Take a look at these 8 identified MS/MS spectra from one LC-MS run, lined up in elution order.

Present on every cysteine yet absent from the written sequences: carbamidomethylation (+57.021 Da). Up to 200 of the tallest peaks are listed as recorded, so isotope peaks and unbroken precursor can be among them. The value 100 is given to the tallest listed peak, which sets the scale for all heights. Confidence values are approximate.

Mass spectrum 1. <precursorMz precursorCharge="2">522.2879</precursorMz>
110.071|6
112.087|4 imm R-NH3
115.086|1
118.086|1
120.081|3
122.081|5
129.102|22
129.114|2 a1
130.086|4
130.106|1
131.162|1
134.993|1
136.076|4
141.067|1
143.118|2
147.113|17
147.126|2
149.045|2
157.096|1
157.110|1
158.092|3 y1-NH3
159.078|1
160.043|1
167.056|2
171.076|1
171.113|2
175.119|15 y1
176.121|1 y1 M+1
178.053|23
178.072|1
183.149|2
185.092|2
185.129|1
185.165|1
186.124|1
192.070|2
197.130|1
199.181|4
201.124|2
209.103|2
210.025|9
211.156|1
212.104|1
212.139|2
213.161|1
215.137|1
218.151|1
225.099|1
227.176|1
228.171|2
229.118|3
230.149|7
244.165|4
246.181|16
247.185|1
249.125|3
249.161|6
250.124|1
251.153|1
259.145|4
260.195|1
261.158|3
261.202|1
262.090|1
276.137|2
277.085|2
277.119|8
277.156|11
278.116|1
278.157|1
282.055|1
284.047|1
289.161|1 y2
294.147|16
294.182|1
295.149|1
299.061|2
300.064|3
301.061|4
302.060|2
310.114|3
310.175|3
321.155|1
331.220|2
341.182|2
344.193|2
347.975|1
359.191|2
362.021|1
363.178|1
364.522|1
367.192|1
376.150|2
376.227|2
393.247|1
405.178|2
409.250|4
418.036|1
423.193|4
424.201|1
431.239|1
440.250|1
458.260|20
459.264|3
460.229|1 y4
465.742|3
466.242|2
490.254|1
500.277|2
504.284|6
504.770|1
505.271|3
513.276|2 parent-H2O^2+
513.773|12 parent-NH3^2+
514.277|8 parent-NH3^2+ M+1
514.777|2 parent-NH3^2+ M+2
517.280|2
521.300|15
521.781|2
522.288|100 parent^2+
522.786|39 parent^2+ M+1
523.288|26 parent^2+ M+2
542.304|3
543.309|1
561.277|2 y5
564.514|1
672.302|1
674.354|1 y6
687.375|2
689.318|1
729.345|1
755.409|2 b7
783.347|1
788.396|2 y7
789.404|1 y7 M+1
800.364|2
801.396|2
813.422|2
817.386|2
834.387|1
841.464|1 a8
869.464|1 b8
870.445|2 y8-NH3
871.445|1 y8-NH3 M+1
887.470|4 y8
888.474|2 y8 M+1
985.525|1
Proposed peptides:
#1 RVNITGNNR (90%)
Calculated mass: 1042.5632 Da; Order not fixed by the main ion series: G6-N7

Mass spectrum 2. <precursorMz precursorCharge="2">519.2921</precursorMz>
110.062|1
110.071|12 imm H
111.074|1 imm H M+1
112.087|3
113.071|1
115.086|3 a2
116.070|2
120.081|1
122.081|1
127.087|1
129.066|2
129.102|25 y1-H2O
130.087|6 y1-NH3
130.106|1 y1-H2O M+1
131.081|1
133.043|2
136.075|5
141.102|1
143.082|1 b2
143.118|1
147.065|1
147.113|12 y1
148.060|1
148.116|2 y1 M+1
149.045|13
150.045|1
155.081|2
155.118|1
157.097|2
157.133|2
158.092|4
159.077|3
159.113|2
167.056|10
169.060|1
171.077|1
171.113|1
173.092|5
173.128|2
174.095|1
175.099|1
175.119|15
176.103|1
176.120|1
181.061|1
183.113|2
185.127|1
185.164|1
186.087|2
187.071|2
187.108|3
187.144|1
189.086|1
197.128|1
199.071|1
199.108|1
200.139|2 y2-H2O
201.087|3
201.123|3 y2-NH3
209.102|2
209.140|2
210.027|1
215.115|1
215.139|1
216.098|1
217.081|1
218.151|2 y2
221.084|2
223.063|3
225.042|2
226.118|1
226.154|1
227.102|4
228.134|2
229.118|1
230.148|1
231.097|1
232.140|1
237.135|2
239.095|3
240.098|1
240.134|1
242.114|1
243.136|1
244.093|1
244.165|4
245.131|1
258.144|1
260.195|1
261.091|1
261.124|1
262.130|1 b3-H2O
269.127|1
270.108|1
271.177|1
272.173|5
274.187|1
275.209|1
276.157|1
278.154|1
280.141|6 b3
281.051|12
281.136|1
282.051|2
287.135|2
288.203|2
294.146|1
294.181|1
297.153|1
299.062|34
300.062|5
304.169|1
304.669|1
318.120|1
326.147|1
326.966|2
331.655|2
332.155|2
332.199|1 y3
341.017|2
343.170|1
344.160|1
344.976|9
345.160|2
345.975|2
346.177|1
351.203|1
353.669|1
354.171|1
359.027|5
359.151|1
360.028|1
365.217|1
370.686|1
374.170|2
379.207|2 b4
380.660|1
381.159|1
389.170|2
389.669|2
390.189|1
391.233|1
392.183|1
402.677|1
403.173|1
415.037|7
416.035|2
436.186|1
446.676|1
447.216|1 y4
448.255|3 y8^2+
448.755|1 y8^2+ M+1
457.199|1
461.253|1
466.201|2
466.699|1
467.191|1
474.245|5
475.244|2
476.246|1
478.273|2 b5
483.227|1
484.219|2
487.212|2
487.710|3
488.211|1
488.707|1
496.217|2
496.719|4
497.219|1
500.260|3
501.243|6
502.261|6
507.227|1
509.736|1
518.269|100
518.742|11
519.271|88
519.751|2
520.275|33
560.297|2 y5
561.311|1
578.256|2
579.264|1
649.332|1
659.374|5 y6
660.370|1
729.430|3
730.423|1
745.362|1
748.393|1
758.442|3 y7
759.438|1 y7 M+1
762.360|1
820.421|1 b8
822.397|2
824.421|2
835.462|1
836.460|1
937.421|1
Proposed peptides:
#1 AAHVVIDNAK (99%)
Calculated mass: 1036.5665 Da; Order not fixed by the main ion series: none

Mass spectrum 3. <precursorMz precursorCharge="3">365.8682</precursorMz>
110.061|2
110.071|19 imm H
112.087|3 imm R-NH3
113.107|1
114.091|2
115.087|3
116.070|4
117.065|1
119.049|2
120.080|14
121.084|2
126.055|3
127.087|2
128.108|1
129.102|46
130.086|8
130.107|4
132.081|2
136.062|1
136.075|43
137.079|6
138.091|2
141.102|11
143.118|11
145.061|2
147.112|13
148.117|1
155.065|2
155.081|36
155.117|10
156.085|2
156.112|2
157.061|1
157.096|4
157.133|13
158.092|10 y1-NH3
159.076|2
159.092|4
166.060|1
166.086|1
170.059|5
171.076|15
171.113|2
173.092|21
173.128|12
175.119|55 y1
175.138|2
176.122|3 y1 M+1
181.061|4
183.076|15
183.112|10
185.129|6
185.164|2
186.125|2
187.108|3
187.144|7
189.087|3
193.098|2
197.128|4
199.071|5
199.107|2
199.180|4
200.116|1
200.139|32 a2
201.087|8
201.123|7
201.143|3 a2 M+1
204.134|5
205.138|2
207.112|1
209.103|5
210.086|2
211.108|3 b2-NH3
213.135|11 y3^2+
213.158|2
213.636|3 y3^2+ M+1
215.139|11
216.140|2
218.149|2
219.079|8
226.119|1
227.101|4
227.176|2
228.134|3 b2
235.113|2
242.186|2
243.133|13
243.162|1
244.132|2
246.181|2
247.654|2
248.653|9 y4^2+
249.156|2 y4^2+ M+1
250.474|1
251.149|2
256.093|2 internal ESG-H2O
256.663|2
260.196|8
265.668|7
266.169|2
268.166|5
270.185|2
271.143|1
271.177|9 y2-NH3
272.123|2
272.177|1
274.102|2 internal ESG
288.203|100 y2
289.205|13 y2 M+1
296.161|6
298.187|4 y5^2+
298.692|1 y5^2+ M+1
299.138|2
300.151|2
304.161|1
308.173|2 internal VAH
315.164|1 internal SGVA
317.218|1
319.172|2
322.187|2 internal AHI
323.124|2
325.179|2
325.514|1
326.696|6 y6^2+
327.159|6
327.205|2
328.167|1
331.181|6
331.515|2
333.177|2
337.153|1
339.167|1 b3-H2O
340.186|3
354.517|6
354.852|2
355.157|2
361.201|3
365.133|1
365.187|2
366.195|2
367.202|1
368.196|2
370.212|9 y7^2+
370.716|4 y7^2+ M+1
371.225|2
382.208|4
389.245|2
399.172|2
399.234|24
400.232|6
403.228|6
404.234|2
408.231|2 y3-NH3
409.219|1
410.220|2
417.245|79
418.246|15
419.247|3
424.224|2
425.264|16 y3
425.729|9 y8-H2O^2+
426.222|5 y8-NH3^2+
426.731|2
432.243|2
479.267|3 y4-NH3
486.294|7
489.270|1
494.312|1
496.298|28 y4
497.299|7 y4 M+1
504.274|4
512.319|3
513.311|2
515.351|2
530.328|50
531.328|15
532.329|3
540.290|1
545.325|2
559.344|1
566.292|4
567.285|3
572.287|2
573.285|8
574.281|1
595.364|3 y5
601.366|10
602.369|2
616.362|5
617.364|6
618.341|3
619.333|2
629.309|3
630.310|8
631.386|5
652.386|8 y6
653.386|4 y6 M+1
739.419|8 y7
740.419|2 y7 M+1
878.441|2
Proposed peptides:
#1 NIESGVAHIR (99%)
Calculated mass: 1094.5833 Da; Order not fixed by the main ion series: N1-I2

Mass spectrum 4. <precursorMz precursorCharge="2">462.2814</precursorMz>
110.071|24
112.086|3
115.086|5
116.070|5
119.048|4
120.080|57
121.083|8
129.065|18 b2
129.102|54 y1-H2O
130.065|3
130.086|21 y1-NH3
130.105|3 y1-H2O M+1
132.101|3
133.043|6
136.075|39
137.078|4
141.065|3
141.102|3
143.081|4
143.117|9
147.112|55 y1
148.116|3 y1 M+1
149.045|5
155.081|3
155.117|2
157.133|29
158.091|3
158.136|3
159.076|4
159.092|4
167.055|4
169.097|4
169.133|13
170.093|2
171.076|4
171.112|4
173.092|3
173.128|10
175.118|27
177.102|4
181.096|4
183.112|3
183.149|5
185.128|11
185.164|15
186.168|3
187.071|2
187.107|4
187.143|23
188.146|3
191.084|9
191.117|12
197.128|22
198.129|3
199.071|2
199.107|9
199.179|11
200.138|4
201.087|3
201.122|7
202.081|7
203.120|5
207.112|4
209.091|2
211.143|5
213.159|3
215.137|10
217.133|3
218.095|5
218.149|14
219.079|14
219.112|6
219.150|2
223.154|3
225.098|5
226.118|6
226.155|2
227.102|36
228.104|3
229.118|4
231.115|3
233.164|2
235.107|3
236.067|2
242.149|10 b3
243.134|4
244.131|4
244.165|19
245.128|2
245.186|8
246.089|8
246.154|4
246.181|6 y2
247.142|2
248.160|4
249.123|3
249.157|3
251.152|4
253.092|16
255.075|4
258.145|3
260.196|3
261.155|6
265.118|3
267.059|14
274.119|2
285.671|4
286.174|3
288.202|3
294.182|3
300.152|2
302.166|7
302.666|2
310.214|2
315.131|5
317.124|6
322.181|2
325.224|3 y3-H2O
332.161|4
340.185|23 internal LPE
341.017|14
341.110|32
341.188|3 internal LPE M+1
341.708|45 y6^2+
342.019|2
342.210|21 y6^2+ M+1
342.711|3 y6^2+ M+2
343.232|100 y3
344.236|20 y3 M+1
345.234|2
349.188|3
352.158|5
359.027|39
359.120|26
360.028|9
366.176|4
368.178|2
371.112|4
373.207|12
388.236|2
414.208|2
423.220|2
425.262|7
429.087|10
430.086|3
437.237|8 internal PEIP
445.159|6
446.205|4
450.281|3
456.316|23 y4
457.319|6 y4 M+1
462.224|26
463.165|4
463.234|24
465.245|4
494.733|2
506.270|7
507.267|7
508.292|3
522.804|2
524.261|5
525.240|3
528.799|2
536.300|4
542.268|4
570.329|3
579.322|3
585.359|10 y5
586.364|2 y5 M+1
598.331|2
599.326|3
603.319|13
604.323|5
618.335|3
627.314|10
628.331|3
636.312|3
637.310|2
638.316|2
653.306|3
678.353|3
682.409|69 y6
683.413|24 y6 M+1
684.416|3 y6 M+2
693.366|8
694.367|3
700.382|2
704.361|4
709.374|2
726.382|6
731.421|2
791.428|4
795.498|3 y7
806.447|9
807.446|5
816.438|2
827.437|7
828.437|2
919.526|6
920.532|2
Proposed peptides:
#1 GALPEIPVK (99%)
Calculated mass: 922.5488 Da; Order not fixed by the main ion series: G1-A2
Likely also present: ALTICTVSDHIR/3 at m/z 462.58, with 175.118 = y1; 185.128 = b2; 286.174 = b3; 288.202 = y2; 425.262 = y3; 627.314 = y5; 726.382 = y6; 827.437 = y7

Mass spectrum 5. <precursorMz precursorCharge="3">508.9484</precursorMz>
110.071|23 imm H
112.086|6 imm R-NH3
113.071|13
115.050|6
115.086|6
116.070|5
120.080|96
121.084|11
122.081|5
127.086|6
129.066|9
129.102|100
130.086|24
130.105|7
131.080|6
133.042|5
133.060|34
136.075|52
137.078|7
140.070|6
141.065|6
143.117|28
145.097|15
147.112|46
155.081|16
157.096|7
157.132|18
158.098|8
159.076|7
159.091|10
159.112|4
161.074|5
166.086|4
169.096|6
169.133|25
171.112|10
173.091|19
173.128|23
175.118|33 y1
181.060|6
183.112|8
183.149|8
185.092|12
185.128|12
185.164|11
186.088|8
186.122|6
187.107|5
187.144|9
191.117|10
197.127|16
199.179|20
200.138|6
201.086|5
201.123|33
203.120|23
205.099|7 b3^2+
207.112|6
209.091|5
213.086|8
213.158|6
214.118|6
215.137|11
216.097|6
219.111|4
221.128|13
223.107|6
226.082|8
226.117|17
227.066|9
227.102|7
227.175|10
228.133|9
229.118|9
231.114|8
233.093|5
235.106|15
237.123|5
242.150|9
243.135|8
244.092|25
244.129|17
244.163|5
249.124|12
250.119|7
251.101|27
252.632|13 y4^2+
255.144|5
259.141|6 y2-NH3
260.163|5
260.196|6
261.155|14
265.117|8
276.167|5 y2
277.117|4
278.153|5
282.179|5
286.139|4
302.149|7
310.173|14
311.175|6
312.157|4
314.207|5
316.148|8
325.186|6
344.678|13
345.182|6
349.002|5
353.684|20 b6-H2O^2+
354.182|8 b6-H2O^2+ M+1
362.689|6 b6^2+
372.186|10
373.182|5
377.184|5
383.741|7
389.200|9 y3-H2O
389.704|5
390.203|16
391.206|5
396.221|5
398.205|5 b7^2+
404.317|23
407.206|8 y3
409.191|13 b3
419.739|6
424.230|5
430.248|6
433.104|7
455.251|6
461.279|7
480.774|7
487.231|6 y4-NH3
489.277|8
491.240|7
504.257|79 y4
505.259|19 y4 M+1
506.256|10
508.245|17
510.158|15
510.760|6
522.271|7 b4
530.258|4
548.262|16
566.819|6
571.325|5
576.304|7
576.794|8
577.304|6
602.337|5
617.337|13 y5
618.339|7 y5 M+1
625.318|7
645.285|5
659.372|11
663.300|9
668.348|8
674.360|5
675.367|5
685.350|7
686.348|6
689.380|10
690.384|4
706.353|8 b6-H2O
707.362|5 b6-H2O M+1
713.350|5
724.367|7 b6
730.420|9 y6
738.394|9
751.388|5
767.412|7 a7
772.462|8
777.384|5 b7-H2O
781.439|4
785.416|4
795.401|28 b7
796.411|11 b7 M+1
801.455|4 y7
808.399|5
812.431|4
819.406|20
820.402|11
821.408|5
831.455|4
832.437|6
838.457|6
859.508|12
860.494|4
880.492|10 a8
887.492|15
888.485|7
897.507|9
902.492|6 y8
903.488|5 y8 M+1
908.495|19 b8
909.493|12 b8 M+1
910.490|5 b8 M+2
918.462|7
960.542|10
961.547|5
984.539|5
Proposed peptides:
#1 RHDLTTALLPMTR (99%)
Calculated mass: 1523.8242 Da; Order not fixed by the main ion series: R1-D3

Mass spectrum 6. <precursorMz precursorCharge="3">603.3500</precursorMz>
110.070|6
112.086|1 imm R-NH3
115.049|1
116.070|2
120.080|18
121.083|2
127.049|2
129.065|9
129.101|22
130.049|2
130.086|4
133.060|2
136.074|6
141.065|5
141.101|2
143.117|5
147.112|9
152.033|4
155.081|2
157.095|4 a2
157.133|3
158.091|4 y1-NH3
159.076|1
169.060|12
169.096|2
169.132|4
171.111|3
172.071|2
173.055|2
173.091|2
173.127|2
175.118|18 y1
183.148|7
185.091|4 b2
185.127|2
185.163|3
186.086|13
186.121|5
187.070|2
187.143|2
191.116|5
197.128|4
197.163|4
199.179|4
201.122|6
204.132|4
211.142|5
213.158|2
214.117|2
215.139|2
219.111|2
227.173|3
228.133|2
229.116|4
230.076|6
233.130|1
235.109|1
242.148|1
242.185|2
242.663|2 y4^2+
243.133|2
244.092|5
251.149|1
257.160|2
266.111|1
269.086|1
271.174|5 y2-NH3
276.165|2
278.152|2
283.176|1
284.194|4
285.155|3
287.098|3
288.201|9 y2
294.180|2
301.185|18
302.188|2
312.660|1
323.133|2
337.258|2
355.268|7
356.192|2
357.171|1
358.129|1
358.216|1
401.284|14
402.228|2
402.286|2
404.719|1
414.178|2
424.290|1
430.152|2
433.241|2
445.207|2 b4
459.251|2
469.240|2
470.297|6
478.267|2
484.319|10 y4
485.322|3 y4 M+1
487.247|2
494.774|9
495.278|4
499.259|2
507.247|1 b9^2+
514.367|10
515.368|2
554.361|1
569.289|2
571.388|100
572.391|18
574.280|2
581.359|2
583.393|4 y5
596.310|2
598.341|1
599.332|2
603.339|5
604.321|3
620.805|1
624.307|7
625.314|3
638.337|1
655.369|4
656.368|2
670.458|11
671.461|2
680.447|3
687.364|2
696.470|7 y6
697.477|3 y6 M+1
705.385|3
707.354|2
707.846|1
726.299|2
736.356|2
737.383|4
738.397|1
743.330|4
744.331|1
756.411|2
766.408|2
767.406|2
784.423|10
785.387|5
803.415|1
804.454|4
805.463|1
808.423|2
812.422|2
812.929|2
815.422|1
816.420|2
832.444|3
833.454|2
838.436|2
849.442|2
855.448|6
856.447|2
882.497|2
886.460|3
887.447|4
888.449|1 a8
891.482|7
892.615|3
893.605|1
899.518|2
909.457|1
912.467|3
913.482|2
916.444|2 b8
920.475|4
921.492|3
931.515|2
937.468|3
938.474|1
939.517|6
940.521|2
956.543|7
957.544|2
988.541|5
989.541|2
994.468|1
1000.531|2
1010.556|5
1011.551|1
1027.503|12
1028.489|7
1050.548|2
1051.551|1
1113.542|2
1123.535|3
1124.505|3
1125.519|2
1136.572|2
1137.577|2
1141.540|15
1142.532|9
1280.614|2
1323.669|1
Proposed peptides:
#1 SPM(+15.99)LVEKDPVIVPVLR (90%)
Calculated mass: 1807.0277 Da; Order not fixed by the main ion series: S1-P2, M3-L4, V5-D8, P13-V14

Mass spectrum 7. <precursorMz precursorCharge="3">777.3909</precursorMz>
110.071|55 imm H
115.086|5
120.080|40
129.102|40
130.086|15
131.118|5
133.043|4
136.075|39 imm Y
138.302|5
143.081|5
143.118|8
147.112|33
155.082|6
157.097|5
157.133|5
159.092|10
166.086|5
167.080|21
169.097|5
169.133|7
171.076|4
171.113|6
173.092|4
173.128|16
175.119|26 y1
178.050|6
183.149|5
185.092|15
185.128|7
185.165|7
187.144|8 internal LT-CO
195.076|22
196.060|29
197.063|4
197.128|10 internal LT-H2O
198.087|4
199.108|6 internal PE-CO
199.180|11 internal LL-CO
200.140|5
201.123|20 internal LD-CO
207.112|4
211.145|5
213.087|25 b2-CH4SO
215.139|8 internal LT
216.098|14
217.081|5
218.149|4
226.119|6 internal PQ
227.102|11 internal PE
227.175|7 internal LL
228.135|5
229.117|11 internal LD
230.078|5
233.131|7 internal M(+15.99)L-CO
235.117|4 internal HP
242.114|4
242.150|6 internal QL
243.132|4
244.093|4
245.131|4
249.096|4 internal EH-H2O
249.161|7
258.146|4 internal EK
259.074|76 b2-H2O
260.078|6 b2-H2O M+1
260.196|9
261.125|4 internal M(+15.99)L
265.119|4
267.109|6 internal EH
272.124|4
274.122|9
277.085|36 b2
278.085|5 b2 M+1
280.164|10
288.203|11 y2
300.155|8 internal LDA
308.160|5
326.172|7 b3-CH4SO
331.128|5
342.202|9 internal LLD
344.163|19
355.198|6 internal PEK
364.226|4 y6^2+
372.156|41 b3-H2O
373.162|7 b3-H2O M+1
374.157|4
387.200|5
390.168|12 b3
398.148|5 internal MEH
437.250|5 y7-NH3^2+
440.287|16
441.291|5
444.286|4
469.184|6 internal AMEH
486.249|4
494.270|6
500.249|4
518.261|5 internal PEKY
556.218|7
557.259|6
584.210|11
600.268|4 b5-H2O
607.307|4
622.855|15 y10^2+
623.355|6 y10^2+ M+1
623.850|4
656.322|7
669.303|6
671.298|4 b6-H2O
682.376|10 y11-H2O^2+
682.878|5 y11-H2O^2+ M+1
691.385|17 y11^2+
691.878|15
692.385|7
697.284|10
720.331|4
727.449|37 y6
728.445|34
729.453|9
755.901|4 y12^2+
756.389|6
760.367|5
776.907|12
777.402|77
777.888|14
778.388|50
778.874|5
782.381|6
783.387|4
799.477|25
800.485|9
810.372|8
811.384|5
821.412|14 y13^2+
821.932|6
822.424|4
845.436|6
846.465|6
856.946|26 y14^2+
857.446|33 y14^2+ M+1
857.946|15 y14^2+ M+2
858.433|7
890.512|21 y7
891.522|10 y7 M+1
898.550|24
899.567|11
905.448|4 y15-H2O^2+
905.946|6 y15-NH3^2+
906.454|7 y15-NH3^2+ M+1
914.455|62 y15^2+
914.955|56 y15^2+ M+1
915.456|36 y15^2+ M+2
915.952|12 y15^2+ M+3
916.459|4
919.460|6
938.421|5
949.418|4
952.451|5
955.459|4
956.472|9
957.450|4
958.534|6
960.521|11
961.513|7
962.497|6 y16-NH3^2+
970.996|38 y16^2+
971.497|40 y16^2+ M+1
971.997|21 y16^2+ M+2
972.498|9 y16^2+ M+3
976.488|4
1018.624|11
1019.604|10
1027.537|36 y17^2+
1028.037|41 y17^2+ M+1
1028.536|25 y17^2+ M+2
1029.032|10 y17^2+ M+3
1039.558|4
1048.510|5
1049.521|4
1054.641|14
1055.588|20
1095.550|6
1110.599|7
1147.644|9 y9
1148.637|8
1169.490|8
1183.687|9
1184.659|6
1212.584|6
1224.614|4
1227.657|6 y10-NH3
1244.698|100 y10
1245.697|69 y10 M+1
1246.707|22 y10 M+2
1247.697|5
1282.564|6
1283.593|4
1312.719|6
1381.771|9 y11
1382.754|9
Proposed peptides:
#1 EM(+15.99)LLDAMEHPEKYPQLTIR (99%)
Calculated mass: 2329.1446 Da; Order not fixed by the main ion series: E1-M2, E11-K12, P14-T17

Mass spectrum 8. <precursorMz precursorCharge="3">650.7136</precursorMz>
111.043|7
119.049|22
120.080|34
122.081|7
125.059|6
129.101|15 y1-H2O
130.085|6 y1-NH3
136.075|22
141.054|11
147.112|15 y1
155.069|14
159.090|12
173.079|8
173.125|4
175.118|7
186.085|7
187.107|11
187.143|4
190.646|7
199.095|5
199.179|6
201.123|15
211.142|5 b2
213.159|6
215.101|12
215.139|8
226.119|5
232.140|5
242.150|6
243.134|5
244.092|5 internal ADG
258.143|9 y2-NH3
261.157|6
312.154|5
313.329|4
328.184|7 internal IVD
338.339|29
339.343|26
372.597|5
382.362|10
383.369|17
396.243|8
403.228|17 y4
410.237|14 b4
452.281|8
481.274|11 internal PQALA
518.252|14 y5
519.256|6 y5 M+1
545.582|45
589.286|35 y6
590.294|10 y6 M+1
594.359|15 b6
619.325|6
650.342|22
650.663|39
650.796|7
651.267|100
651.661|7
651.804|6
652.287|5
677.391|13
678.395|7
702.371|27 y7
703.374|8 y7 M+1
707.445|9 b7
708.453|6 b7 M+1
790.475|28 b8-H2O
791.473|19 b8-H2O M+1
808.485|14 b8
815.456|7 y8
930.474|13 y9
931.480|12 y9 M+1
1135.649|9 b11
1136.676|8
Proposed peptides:
#1 IPQALALTIVDLLADGAQK (99%)
Calculated mass: 1949.1197 Da; Order not fixed by the main ion series: I1-P2, Q3-A4, L5-A6, I9-V10, G16-Q18

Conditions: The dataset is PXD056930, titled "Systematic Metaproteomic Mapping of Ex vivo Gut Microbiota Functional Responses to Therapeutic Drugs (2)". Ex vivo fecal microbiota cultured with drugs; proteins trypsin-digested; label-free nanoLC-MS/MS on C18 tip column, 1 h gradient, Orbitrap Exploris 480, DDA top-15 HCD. Sample conditions: organism: human gut metagenome; material: feces (ex vivo cultured gut microbiota). The digest was prepared with trypsin. Tandem mass spectra were obtained on Orbitrap Exploris 480 by means of HCD fragmentation.